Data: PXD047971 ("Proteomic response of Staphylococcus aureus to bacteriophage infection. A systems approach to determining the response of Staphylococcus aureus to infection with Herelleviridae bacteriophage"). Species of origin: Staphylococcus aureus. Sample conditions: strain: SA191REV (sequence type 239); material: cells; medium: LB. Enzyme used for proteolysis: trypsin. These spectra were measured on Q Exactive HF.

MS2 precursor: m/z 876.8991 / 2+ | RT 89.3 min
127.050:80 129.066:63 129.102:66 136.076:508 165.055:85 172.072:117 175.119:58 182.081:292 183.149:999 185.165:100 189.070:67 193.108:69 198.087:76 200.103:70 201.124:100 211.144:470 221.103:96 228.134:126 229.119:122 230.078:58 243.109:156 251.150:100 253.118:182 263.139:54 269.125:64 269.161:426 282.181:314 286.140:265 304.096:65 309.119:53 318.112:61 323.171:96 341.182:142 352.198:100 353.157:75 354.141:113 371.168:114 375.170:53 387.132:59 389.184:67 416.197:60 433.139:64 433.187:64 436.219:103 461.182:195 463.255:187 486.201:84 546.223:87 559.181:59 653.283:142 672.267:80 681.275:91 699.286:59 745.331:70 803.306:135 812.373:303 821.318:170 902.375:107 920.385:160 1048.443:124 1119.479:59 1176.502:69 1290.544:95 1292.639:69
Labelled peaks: 136.076 -> imm. Y; 282.181 -> PIA internal; 182.081 -> y1; 286.140 -> b3; 463.255 -> y4; 253.118 -> y2; 821.318 -> b8; 920.385 -> b9; 243.109 -> AGN internal; 803.306 -> b8-H2O; 1048.443 -> b10; 229.119 -> b2; 371.168 -> QAGN internal; 902.375 -> b9-H2O; 201.124 -> a2; 1290.544 -> b13; 546.223 -> b5; 672.267 -> b7-H2O; 1176.502 -> b12; 304.096 -> DGM internal; 433.139 -> DGME internal; 269.125 -> GNP internal; 318.112 -> GME internal; 1119.479 -> b11; 375.170 -> GSMV internal
Possible peptides:
* LDGMEGSMVQAGNPIAY: confident
Mods: none; Error: -1.3 ppm; Bond coverage: 11 of 16; Cleavage: one end was not made by the enzyme